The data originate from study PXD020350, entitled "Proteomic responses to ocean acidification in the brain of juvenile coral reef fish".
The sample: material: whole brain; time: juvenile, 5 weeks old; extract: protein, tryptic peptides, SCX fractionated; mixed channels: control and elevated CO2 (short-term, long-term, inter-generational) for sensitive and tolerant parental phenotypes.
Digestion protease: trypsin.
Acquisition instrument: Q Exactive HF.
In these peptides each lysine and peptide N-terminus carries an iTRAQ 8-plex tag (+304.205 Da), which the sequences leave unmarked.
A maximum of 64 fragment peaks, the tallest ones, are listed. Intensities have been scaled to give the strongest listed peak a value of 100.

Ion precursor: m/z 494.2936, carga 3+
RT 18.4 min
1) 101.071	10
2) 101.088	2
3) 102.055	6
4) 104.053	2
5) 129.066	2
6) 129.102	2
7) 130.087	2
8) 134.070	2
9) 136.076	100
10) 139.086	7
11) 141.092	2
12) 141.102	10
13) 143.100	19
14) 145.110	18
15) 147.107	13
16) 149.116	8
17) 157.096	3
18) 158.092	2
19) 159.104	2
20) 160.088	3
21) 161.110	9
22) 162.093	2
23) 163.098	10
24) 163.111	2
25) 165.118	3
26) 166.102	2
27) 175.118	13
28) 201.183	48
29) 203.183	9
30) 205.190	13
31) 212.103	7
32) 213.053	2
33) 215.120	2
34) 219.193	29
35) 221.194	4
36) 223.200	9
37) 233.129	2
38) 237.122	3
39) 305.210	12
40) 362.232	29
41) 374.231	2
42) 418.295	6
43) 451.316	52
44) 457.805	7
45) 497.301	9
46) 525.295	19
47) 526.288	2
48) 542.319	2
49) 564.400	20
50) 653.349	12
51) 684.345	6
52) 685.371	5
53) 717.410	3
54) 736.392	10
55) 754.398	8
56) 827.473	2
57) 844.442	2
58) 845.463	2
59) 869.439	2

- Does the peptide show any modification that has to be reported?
  Modifications to report: none.

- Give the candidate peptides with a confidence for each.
  GYQTYIK
Confidence: confident

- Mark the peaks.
  101.07: imm(Q)
136.08: imm(Y)
305.21: intact tag
362.23: b(1)
451.32: y(1)
497.30: a(2)
525.30: b(2)
564.40: y(2)
653.35: b(3)
736.39: b(4)-H2O
754.40: b(4)